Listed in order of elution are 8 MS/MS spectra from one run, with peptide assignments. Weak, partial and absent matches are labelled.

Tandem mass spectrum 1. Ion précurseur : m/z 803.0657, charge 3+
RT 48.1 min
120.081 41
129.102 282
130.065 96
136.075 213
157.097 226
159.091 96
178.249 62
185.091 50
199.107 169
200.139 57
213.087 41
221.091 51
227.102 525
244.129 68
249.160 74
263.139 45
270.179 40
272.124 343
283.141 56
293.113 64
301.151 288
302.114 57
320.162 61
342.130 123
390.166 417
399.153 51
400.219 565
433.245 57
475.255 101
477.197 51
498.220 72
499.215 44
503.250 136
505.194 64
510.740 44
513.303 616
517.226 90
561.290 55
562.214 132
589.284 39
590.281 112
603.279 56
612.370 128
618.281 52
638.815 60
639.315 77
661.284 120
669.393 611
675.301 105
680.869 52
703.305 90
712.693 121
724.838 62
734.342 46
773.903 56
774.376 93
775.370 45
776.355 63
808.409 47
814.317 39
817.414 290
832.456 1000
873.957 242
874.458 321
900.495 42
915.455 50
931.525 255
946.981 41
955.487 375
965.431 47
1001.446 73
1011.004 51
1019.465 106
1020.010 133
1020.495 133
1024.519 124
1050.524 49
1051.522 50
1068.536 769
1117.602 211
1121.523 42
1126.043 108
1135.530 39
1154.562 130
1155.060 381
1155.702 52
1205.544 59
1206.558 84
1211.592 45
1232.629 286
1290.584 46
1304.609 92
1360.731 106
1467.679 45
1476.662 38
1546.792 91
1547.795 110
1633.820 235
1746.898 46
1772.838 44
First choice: VGDPEYISGEKDWVYGVLVN(-nh3)GK
Match confidence: 0.70
Peak labels:
mz,ion
832.46,y8
1068.54,y19(2+)
513.30,y5
669.39,y7
400.22,y4
227.10,PE internal
390.17,PEY internal
955.49,y17(2+)
272.12,b3
874.46,y16(2+)+i
817.41,y15(2+)
301.15,y3
1232.63,y11
129.10,a2
931.53,y9
873.96,y16(2+)
1633.82,y15
157.10,b2
136.08,imm. Y
1117.60,y10
199.11,PE-28 internal
503.25,PEYI internal
1020.01,y18(2+)
1154.56,y21(2+)
612.37,y6
342.13,DPE internal
712.69,y19(3+)
661.28,b6
590.28,PEYIS internal
1547.80,y14+i
1126.04,y20(2+)
1360.73,y12
159.09,imm. W
1546.79,y14
498.22,b5
244.13,a3
293.11,EY internal
505.19,DPEY internal
320.16,VYG internal
302.11,DW internal
433.25,YGVL internal
283.14,y3-18
773.90,y14(2+)
680.87,y12(2+)
221.09,YG internal
1011.00,y18-18(2+)
399.15,GDPE internal
185.09,DP-28 internal
808.41,y15-18(2+)
1746.90,y16
1290.58,b12
263.14,VY internal
213.09,DP internal
946.98,y17-17(2+)
270.18,GVL internal
1476.66,b13

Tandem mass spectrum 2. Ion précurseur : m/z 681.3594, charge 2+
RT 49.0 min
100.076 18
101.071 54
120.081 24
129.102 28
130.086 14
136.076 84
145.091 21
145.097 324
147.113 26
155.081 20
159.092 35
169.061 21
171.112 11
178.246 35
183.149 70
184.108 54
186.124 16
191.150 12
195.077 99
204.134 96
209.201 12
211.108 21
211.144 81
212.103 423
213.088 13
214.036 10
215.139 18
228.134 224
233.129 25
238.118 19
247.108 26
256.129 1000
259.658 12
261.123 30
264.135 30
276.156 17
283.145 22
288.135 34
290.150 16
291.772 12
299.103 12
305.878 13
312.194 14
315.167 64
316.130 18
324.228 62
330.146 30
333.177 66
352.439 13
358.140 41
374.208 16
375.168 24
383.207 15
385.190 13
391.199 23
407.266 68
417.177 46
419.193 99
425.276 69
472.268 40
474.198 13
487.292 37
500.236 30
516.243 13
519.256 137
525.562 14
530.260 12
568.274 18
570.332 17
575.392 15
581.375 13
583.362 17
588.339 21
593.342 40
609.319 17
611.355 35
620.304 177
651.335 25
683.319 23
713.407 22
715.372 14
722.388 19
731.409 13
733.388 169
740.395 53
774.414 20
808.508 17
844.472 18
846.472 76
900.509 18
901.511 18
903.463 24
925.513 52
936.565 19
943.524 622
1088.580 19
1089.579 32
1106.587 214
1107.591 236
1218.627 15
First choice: (+26)-TQYPILTWEGK
Match confidence: 0.85
Calculated monoisotopic mass: 1360.7027 Da
Peak labels:
mz,ion
256.13,b2
943.52,y8
1107.59,y9+i
228.13,a2
1106.59,y9
620.30,y5
733.39,y6
519.26,y4
419.19,b3
204.13,y2
136.08,imm. Y
211.14,PI internal
846.47,y7
183.15,PI-28 internal
425.28,PILT internal
333.18,y3
315.17,y3-18
324.23,PIL internal
101.07,imm. Q
740.40,PILTWE internal
925.51,y8-18
417.18,TWE internal
472.27,y8(2+)
487.29,YPIL internal
159.09,imm. W
611.36,PILTW internal
288.14,TW internal
261.12,YP internal
129.10,y1-18
147.11,y1
233.13,YP-28 internal
391.20,a3
1088.58,y9-18
238.12,b2-18
215.14,LT internal
316.13,WE internal
100.08,a1
609.32,y10-17(2+)
374.21,YPI internal
186.12,y2-18
130.09,y1-17
715.37,y6-18
516.24,b4
474.20,TWEG internal
530.26,LTWE internal

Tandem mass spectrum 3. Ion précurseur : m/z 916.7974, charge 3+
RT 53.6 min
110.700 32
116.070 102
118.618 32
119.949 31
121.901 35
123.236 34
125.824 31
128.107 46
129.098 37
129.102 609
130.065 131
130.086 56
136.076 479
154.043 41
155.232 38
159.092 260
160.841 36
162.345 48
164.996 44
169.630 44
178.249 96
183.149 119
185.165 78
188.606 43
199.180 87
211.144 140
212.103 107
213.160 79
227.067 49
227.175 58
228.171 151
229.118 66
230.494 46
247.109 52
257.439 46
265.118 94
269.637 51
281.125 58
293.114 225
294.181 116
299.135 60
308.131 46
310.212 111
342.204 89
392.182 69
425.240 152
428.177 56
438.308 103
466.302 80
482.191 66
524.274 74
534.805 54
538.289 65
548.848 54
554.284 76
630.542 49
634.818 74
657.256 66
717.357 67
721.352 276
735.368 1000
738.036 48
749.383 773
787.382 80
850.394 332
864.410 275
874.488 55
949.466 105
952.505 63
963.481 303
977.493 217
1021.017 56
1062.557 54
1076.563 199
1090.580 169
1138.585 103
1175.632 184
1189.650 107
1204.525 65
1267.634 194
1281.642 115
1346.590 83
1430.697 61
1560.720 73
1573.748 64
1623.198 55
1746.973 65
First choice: VKPLVDENGWEYE(me)VLLDPNSE(me)FK
Match confidence: 0.85
Elemental formula: C127H190N28O40; Calculated monoisotopic mass: 2747.3694 Da
Peak labels:
mz,ion
735.37,y6
129.10,y1-18
136.08,imm. Y
850.39,y7
963.48,y8
159.09,imm. W
1076.56,y9
1267.63,b11
1175.63,y10
425.24,PLVD internal
228.17,b2
211.14,b2-17
294.18,y2
310.21,PLV internal
1138.59,b10
438.31,b4
342.20,LLD internal
787.38,b13(2+)
554.28,PLVDE internal
524.27,y4
717.36,y6-18
1573.75,b13
952.51,b9
1430.70,b12
299.14,PNS internal
281.13,PNS-18 internal
130.09,y1-17

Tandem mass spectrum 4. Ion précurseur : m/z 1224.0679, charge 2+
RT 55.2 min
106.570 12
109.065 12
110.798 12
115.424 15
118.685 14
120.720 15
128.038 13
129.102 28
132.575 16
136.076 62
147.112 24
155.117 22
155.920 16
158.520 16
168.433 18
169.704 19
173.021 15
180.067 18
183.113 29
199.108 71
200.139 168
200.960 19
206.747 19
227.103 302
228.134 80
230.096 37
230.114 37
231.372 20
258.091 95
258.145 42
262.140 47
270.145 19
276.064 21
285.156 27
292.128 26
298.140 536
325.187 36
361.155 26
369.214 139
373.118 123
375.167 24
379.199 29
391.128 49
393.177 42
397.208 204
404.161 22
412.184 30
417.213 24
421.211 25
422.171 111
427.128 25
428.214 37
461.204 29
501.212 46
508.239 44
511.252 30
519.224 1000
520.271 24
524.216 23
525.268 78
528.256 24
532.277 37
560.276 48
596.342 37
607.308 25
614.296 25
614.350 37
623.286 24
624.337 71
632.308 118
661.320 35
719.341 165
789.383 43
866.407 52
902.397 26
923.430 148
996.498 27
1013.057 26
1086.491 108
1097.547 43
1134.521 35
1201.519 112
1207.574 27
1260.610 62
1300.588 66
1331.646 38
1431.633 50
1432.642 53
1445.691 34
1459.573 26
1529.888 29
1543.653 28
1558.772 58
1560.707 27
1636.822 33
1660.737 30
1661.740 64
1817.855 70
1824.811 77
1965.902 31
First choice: NLPEAVYTQMVDYGFSLPC(cam)DK
Match confidence: 0.99
Elemental formula: C109H163N25O35S2; Calculated monoisotopic mass: 2446.1185 Da; Termini: one end was not made by the enzyme
Peak labels:
mz,ion
519.22,y4
298.14,PEA internal
227.10,PE internal
397.21,PEAV internal
200.14,a2
719.34,y6
923.43,y8
373.12,PC(cam)D internal
632.31,y5
1201.52,y10
422.17,y3
1086.49,y9
258.09,PC(cam) internal
228.13,b2
525.27,b5
624.34,b6
199.11,PE-28 internal
1300.59,y11
136.08,imm. Y
1432.64,y12+i
866.41,y7
1431.63,y12
560.28,PEAVY internal
262.14,y2
501.21,y4-18
508.24,b5-17
393.18,YTQ internal
230.11,TQ internal
230.10,PC(cam)-28 internal
596.34,a6
325.19,b3
661.32,PEAVYT internal
1660.74,y14
129.10,y1-18
361.16,TQM internal
292.13,GFS internal
607.31,b6-17
614.30,y5-18
147.11,y1
375.17,YTQ-18 internal
524.22,YTQM internal
404.16,y3-18
276.06,C(cam)D internal

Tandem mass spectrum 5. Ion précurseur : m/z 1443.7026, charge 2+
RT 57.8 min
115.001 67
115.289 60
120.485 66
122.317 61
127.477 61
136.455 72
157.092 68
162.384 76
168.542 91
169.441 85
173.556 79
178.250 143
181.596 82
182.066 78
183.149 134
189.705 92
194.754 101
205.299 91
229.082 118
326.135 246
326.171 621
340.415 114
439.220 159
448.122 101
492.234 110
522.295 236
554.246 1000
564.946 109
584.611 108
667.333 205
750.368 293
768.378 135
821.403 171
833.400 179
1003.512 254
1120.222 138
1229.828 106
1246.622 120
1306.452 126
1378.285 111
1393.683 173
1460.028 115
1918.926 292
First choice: (+26)-SDPIDITAEPAELDFGSVGINQVSEEK
Match confidence: 0.40
Peak labels:
mz,ion
554.25,b5
326.17,DPI internal
750.37,b7-18
1918.93,y18
1003.51,y9
326.14,b3
667.33,b6
833.40,y7
1393.68,y13
821.40,b8-18
439.22,b4
768.38,b7
1246.62,y12
229.08,b2
492.23,y4

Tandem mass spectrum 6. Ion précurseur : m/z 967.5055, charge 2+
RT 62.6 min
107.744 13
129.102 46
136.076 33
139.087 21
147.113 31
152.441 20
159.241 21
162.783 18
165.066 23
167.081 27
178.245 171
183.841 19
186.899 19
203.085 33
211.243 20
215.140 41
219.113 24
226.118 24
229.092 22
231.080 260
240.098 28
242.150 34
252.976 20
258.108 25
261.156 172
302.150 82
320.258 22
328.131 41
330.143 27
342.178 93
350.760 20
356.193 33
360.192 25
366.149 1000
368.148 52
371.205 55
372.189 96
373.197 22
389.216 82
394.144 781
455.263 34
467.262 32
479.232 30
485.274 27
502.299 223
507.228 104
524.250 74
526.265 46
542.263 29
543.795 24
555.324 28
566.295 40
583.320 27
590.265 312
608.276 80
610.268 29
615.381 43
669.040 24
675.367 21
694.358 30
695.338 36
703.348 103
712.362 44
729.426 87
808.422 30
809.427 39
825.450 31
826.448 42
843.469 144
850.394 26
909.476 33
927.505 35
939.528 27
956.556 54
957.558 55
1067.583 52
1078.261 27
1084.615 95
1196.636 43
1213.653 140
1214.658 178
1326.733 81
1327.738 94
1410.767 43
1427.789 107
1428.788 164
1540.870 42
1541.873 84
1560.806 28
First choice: (+26)-M(ox)GYLTIEQINNILQNK
Match confidence: 0.85
Calculated monoisotopic mass: 1932.9979 Da
Peak labels:
mz,ion
366.15,a3
394.14,b3
590.27,b5-18
231.08,b2
502.30,y4
1214.66,y10+i
261.16,y2
1428.79,y12+i
843.47,y7
1213.65,y10
1427.79,y12
507.23,b4
703.35,b6-18
372.19,y3-17
1084.62,y9
1327.74,y11+i
342.18,INN internal
729.43,y6
389.22,y3
1326.73,y11
608.28,b5
371.21,y3-18
957.56,y8+i
956.56,y8
1067.58,y9-17
129.10,y1-18
615.38,y5
1410.77,y12-17
1196.64,y10-17
1540.87,y13
826.45,y7-17
215.14,LT internal
455.26,INNI internal
242.15,QI internal
203.09,a2
136.08,imm. Y
356.19,QIN internal
147.11,y1
479.23,a4
240.10,EQ-18 internal
485.27,y4-17
330.14,b3-64
939.53,y8-17
167.08,b2-64
850.39,b7
258.11,EQ internal
229.09,NN internal

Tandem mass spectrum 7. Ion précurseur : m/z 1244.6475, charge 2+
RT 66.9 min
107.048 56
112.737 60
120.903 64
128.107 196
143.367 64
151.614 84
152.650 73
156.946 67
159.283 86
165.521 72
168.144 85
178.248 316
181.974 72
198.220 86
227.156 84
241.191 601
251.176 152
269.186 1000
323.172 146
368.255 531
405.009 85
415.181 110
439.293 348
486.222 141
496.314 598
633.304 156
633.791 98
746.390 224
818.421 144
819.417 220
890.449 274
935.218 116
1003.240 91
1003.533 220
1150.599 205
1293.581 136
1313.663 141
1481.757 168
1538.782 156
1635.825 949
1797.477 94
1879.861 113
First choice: (ac)-IIVAGLEDPGPAYFIASEEEVVK
Match confidence: 0.90
Elemental formula: C115H178N24O37; Calculated monoisotopic mass: 2487.2785 Da
Peak labels:
mz,ion
269.19,b2
1635.83,y15
241.19,a2
496.31,b5
368.26,b3
439.29,b4
890.45,y8
819.42,y7
1003.53,y9
1150.60,y10
128.11,a1
1481.76,y13
633.30,PGPAYF internal
1538.78,y14
251.18,b2-18
323.17,PGPA internal
818.42,y15(2+)
1313.66,y11
415.18,GLED internal

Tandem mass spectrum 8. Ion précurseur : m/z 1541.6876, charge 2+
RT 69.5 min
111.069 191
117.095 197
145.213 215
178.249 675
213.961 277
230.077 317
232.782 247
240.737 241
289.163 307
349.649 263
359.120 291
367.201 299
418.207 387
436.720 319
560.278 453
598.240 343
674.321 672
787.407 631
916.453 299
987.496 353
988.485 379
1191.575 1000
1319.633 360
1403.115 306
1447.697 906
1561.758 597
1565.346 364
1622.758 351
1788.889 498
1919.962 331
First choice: unassigned

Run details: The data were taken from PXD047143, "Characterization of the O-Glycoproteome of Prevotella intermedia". Sample organism: Prevotella intermedia ATCC 25611 = DSM 20706. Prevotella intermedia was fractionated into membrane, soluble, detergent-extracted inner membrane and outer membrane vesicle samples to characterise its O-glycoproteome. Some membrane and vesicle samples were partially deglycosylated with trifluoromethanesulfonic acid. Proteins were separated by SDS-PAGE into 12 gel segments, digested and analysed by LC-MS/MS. Digestion protease: trypsin. What were the spectra measured on? Orbitrap Fusion Lumos.